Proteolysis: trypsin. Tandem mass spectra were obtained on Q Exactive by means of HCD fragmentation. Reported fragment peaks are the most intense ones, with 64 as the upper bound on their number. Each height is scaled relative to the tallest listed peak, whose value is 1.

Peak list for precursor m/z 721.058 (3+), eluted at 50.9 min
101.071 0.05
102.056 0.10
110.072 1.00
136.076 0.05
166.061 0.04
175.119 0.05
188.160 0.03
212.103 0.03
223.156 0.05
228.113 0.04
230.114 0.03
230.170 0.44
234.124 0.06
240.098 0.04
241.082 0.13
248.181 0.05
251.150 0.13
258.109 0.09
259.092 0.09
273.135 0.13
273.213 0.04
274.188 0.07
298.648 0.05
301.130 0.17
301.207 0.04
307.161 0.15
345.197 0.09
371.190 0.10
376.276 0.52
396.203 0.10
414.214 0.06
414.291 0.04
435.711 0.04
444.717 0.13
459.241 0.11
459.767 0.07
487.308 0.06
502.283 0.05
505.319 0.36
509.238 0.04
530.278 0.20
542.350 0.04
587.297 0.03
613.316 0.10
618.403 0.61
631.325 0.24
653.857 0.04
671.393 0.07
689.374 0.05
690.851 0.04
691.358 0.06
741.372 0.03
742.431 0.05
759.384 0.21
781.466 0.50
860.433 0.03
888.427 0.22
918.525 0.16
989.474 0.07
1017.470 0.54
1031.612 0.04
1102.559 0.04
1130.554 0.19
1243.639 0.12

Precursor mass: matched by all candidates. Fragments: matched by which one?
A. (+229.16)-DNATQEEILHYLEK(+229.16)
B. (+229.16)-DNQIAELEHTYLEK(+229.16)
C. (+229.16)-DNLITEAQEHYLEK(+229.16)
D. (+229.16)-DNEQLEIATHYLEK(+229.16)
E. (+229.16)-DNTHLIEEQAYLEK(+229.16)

The answer is A, (+229.16)-DNATQEEILHYLEK(+229.16). How many b and y ions match? 17 for A, 8 for B, 10 for C, 10 for D and 7 for E.

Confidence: high, 99%
Fragment annotation:
mz,ion
376.276,y1
505.319,y2
618.403,y3
781.466,y4
918.525,y5
459.767,y5^2+
1031.612,y6
345.197,b1
459.241,b2
530.278,b3
631.325,b4
759.384,b5
888.427,b6
1017.470,b7
1130.554,b8
1243.639,b9
690.851,b10^2+
487.308,y2-H2O
613.316,b4-H2O
741.372,b5-H2O
502.283,a3
860.433,a6
989.474,a7
1102.559,a8
212.103,internal TQ-H2O
223.156,internal LH-CO
230.114,internal TQ
240.098,internal QE-H2O
241.082,internal EE-H2O
251.150,internal LH
258.109,internal QE
259.092,internal EE
273.135,internal HY-CO
301.130,internal HY
414.214,internal LHY
101.071,imm Q
102.056,imm E
110.072,imm H
136.076,imm Y
230.170,cleaved tag
691.358,b10^2+ isotope